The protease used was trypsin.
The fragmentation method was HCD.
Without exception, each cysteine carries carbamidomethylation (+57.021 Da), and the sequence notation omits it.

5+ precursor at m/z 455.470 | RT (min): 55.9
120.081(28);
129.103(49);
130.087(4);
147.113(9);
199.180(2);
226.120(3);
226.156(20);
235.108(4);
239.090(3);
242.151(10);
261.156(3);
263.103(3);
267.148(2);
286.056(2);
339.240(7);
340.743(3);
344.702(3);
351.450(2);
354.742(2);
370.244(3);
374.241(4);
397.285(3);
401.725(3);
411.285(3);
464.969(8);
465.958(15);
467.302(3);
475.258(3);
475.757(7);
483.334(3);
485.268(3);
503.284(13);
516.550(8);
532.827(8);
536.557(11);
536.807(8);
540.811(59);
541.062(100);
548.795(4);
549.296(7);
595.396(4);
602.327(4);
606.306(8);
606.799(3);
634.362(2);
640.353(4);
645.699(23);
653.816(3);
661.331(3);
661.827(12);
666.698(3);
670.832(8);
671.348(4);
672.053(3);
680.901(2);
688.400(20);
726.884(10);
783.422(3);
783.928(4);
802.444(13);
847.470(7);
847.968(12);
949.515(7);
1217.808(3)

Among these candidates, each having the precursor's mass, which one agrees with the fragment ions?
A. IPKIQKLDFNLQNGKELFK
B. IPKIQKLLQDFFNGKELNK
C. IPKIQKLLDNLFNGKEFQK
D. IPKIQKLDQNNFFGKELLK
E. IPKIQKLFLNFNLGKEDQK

Choice B, IPKIQKLLQDFFNGKELNK. How many b and y ions does each candidate match? 9 for A, 19 for B, 9 for C, 11 for D and 9 for E.

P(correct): 99%
Explained peaks: 147.11 = y1 | 261.16 = y2 | 374.24 = y3 | 503.28 = y4 | 688.40 = y6 | 344.70 = y6²⁺ | 802.44 = y7 | 401.73 = y7²⁺ | 949.52 = y8 | 475.26 = y8²⁺ | 548.80 = y9²⁺ | 606.31 = y10²⁺ | 726.88 = y12²⁺ | 783.42 = y13²⁺ | 847.47 = y14²⁺ | 645.70 = y16³⁺ | 339.24 = b3 | 354.74 = b6²⁺ | 411.29 = b7²⁺ | 129.10 = y1-H2O | 130.09 = y1-NH3 | 485.27 = y4-H2O | 661.33 = y11-H2O²⁺ | 661.83 = y11-NH3²⁺ | 370.24 = internal KIQ | 467.30 = internal PKIQ | 483.33 = internal IQKL | 595.40 = internal PKIQK | 120.08 = Imm-F | 783.93 = y13²⁺ M+1 | 847.97 = y14²⁺ M+1